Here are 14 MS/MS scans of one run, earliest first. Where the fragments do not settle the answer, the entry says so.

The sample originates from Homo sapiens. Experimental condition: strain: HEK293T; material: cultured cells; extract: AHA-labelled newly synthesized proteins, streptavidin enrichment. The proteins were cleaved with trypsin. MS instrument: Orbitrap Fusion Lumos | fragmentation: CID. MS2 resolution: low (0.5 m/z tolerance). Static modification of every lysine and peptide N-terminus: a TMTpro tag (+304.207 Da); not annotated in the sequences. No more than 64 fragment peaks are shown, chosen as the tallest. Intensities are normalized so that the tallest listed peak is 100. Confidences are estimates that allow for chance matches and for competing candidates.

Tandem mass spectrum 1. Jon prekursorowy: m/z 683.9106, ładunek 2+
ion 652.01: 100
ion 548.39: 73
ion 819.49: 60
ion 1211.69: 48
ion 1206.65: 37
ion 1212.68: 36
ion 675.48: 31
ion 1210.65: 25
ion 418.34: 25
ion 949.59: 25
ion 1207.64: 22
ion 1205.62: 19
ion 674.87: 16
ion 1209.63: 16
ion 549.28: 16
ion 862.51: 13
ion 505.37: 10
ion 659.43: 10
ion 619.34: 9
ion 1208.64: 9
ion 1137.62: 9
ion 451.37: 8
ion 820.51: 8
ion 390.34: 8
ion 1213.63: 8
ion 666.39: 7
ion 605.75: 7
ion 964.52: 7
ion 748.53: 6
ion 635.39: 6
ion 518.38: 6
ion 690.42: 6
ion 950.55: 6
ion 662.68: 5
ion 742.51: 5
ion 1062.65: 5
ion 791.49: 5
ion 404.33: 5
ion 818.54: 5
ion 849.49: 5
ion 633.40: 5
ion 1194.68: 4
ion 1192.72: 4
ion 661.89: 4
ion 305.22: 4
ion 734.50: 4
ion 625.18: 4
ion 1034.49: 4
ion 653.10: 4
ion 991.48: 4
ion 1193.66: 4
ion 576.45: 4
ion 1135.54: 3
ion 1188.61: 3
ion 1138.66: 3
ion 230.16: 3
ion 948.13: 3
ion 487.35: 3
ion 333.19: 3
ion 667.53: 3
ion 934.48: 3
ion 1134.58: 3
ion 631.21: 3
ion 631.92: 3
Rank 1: unknown
Neutral mass: 1365.807 Da

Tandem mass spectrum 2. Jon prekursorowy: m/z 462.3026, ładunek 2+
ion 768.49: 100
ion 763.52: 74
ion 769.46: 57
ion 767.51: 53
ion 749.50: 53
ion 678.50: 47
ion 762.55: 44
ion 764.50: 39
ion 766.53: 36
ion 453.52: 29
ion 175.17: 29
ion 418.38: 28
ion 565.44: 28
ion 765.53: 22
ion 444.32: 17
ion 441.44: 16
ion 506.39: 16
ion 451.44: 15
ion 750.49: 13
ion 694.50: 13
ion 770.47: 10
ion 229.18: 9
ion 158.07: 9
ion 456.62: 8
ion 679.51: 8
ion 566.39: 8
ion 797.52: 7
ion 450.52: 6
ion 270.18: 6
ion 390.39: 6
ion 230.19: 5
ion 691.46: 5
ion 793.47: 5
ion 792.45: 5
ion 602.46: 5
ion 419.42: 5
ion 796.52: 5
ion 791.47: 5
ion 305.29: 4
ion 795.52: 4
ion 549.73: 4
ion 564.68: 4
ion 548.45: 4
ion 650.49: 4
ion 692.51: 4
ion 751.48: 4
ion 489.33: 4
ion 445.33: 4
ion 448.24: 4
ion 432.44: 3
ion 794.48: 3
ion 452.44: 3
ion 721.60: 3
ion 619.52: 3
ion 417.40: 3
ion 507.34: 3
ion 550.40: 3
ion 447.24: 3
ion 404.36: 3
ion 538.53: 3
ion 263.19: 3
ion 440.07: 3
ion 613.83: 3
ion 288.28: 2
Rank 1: unidentified
Neutral mass: 922.591 Da

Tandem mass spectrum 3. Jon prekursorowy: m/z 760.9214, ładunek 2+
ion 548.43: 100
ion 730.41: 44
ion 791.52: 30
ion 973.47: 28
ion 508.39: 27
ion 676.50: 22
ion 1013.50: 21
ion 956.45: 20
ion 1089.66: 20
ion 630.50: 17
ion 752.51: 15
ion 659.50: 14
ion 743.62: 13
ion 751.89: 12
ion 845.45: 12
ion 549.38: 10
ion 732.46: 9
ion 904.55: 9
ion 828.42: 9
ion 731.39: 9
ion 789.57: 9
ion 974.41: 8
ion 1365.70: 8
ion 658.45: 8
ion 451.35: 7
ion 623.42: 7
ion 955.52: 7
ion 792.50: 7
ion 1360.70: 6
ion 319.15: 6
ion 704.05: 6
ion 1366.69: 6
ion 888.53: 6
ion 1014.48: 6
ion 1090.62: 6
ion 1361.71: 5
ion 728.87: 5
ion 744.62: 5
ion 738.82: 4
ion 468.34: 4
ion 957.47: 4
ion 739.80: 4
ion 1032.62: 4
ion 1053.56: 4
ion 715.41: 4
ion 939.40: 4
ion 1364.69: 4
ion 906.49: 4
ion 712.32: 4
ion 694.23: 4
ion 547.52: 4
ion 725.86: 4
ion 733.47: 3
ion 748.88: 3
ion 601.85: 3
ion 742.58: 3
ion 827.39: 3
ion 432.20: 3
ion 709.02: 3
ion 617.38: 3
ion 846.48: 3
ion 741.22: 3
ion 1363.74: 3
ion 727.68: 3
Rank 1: none found
Neutral mass: 1519.828 Da

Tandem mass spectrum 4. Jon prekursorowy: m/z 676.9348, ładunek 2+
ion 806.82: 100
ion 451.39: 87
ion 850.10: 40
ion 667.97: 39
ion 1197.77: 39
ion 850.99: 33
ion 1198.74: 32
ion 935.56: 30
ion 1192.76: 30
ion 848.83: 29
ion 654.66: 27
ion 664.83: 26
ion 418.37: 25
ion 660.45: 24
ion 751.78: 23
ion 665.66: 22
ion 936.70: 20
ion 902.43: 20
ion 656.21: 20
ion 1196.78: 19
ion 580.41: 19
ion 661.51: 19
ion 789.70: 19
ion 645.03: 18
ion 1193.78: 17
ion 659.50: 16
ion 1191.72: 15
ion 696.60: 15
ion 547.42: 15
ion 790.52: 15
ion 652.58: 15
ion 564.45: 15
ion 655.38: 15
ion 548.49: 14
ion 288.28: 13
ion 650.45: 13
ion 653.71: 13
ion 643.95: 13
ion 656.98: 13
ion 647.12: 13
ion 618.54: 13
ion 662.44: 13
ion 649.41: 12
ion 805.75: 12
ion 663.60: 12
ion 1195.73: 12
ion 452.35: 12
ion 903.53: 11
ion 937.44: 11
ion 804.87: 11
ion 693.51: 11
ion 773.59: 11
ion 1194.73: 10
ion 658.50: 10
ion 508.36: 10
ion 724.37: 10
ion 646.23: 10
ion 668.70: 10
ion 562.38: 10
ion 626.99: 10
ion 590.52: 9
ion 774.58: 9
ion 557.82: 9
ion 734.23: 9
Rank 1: no peptide assigned
Neutral mass: 1351.855 Da

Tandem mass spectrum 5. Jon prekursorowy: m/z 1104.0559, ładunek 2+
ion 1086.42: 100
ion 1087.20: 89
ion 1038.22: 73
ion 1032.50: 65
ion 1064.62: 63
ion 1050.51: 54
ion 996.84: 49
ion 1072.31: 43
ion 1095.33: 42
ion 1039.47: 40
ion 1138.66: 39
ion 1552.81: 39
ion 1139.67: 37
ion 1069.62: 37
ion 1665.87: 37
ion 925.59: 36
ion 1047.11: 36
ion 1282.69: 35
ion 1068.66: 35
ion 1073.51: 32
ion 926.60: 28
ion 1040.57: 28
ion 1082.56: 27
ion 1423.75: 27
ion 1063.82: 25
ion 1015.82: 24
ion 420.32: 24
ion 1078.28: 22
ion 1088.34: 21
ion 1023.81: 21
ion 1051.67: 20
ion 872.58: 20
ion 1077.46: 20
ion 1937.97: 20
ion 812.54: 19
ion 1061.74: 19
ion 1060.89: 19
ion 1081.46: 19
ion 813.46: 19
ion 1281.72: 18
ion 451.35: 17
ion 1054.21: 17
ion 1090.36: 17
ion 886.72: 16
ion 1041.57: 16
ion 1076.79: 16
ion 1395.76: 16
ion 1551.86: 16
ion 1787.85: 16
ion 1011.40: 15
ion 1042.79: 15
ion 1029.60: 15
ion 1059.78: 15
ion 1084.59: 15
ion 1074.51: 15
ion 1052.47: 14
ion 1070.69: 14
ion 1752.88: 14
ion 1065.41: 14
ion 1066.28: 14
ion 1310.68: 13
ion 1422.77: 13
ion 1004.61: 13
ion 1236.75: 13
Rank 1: no peptide assigned
Neutral mass: 2206.097 Da

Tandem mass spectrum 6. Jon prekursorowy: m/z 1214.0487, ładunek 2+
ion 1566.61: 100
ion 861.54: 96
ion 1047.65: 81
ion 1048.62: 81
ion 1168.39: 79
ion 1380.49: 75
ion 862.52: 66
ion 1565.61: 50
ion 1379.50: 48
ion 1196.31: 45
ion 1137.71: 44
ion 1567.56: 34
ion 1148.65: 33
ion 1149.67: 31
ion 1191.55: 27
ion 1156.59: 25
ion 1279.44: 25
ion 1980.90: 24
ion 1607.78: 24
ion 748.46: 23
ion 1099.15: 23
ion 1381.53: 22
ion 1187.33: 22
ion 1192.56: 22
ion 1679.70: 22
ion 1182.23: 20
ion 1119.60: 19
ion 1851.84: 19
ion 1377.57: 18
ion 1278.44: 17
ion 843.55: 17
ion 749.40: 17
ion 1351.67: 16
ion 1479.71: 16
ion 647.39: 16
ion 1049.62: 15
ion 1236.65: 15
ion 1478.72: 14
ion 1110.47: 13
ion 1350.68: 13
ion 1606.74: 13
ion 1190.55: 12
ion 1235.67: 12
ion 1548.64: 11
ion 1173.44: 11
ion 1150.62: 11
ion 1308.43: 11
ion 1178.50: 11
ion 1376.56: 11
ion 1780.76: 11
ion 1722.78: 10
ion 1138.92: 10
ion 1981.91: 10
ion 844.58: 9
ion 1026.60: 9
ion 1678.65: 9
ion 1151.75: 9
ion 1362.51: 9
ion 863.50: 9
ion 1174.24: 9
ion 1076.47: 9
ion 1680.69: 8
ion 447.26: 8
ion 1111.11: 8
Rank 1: no peptide assigned
Neutral mass: 2426.083 Da

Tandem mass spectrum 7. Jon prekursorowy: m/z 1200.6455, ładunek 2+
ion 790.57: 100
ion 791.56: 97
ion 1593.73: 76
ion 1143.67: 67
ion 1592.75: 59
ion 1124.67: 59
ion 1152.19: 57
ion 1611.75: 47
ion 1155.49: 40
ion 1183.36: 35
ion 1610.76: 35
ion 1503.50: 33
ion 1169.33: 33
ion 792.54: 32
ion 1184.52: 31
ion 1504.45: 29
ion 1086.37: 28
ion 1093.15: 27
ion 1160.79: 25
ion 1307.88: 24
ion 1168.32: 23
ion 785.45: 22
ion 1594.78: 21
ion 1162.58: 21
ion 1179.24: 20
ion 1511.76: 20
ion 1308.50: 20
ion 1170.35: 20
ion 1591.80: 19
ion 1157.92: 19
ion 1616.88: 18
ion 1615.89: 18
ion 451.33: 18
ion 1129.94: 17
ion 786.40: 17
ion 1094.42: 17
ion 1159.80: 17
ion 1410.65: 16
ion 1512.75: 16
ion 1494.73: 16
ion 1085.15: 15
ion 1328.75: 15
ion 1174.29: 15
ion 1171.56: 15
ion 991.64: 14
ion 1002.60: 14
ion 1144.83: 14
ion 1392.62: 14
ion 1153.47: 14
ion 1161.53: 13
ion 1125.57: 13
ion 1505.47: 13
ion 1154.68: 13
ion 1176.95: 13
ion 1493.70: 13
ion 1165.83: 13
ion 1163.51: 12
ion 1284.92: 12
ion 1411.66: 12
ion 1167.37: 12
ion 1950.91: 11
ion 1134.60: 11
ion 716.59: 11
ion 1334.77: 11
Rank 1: none found
Neutral mass: 2399.276 Da

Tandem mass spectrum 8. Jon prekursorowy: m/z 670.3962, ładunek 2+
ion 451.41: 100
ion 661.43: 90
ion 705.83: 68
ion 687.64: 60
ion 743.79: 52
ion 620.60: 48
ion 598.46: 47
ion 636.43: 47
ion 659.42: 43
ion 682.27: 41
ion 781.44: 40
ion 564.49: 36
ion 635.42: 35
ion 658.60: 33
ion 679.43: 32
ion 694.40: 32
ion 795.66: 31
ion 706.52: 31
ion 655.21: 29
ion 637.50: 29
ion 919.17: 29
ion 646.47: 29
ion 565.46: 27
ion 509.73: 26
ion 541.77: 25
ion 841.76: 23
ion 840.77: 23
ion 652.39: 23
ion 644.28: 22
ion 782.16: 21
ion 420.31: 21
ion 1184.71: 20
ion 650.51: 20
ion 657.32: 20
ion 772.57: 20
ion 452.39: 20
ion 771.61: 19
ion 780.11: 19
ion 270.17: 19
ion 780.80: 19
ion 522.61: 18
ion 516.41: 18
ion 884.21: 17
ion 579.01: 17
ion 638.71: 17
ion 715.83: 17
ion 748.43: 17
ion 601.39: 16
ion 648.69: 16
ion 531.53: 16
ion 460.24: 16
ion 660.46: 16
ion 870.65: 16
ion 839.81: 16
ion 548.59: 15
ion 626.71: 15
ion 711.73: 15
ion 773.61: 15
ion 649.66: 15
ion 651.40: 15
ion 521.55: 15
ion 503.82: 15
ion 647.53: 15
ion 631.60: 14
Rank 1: unassigned
Neutral mass: 1338.778 Da

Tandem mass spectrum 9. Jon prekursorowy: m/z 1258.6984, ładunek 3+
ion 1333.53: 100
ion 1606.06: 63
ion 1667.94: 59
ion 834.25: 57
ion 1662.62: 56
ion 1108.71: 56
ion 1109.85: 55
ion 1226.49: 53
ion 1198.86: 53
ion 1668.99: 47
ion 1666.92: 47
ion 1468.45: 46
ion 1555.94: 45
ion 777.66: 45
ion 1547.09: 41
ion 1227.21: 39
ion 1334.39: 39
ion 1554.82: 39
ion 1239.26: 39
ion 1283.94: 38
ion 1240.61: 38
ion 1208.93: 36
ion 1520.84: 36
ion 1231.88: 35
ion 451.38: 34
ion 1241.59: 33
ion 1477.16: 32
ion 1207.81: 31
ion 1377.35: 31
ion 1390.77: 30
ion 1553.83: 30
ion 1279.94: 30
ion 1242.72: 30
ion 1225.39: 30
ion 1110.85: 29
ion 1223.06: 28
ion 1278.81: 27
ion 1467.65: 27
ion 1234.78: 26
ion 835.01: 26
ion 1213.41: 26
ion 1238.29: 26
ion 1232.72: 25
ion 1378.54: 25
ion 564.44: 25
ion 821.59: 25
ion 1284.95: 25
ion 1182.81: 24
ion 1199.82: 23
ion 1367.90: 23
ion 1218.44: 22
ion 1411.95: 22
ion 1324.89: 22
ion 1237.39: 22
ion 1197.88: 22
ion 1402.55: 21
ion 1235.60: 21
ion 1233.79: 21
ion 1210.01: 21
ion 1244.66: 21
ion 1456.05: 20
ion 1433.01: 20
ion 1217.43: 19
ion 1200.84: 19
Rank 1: no peptide assigned
Neutral mass: 3773.073 Da

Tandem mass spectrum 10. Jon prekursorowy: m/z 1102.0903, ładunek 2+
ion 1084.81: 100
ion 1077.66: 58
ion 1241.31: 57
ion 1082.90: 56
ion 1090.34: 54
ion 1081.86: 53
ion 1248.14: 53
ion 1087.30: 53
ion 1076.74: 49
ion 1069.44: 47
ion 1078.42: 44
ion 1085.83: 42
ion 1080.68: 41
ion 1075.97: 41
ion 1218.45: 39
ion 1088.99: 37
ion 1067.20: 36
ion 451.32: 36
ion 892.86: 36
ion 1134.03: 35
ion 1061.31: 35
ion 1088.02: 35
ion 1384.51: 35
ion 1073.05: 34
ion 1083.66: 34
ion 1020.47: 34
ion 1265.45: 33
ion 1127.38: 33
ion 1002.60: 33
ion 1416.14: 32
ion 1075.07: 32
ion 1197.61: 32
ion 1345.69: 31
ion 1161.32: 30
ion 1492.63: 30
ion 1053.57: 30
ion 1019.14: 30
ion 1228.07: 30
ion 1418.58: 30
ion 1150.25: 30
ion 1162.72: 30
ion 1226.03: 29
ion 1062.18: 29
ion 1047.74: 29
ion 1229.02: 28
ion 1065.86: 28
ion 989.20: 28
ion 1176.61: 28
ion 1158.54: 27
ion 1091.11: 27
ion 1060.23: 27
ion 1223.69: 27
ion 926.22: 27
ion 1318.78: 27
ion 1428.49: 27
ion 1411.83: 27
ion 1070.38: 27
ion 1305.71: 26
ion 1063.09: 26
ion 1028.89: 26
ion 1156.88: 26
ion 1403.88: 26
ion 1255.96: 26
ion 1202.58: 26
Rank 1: unidentified
Neutral mass: 2202.166 Da

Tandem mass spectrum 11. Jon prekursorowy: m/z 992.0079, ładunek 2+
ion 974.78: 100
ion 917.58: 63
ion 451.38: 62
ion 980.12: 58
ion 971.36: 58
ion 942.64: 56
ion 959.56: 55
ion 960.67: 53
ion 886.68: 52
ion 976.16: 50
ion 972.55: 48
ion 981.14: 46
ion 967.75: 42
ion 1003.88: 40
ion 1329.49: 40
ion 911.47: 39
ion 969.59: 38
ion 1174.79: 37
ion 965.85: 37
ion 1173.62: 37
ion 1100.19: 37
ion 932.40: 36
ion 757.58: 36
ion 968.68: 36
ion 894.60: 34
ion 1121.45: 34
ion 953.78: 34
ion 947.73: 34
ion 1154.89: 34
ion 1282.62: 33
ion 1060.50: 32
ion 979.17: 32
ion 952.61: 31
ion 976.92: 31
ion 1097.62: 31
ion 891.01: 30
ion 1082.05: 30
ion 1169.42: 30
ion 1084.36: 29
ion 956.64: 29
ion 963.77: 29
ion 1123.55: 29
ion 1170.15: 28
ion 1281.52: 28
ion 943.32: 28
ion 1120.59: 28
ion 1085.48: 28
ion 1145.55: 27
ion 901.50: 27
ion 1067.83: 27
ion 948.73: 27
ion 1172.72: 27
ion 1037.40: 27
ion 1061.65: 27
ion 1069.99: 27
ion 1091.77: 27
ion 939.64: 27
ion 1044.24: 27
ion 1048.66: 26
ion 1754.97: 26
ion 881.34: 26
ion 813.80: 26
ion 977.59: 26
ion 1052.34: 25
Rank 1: unidentified
Neutral mass: 1982.001 Da

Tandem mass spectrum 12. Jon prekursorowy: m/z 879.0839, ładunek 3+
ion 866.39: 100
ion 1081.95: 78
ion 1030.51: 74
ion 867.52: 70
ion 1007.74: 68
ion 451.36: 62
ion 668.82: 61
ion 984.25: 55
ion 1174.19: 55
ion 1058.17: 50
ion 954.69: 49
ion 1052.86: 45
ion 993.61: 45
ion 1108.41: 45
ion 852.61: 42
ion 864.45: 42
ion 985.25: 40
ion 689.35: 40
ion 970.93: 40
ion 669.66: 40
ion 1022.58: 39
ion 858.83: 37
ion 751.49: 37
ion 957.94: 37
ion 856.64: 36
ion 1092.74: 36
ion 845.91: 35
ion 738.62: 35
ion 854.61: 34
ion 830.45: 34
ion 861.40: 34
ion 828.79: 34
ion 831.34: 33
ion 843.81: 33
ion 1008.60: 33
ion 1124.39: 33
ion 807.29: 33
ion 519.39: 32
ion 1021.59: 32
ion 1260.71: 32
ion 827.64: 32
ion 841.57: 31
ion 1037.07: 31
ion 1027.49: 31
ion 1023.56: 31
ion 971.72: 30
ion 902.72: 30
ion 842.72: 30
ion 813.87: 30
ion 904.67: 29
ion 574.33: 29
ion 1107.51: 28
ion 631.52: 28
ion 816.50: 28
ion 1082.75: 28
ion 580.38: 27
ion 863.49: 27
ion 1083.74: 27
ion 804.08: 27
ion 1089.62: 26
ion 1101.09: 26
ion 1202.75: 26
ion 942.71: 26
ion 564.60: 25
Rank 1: unknown
Neutral mass: 2634.230 Da

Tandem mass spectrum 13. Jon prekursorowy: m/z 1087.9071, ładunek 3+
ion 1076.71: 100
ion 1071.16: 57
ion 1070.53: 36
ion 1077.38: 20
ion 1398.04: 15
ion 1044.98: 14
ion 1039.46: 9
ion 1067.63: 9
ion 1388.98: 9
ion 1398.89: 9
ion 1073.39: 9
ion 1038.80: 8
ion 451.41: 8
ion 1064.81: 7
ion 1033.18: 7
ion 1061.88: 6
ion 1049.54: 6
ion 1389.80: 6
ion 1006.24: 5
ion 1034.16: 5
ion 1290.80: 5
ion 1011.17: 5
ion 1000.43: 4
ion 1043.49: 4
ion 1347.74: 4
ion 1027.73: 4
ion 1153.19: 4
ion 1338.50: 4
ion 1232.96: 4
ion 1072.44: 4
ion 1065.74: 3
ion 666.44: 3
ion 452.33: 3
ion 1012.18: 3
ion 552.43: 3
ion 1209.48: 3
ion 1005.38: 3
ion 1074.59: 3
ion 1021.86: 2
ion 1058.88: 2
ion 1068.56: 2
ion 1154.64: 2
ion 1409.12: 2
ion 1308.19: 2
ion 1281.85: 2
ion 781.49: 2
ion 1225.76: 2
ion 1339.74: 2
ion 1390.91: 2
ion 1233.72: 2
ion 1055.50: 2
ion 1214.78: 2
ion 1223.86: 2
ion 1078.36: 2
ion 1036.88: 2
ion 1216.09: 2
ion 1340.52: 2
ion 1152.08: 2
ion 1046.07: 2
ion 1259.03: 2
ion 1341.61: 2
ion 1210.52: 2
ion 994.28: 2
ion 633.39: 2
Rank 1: unknown
Neutral mass: 3260.699 Da

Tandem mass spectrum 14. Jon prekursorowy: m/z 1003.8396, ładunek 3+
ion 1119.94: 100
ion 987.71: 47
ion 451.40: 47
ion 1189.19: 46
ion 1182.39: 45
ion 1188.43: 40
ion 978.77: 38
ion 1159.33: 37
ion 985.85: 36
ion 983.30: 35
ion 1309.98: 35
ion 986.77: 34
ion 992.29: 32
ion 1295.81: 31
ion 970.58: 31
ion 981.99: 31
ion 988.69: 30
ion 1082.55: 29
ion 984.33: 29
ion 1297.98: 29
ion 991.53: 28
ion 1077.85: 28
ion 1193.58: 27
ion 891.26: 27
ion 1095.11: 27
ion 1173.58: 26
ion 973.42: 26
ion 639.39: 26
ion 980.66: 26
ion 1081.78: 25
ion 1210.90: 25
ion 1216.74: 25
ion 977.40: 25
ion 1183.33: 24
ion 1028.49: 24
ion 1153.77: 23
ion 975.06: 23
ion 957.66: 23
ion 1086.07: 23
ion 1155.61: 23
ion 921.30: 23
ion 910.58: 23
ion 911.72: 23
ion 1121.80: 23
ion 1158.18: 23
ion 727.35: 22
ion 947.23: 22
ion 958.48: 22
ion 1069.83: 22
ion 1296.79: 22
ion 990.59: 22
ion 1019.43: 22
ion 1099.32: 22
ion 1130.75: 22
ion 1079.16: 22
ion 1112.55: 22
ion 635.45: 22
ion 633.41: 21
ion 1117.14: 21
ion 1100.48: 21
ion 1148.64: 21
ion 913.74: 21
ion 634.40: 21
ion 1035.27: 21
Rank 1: no reliable match
Neutral mass: 3008.497 Da